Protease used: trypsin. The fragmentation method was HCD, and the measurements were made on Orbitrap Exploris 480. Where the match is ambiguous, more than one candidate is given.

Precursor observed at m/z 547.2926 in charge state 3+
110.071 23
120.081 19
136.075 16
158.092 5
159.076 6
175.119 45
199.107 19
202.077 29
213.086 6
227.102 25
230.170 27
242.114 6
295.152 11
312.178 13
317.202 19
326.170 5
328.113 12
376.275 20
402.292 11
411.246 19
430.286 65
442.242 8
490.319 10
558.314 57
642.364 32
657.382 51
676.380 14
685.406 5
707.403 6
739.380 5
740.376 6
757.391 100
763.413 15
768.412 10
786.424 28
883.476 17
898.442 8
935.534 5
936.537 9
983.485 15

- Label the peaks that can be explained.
  110.07 immonium H, 120.08 immonium F, 158.09 y1-NH3, 175.12 y1, 199.11 int(PE-CO), 213.09 int(PD), 227.10 int(PE), 230.17 intact tag, 295.15 y2-NH3, 312.18 y2, 317.20 b1, 326.17 int(LPD), 328.11 int(PDD), 402.29 a2, 411.25 y3, 430.29 b2, 442.24 y7^2, 558.31 y4, 642.36 b4, 657.38 y5, 739.38 b5-H2O, 757.39 b5, 768.41 y6-H2O, 786.42 y6, 883.48 y7, 983.49 b7

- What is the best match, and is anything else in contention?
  {"(tmt)-SLPDDPEVFVHR": "high, 99%"}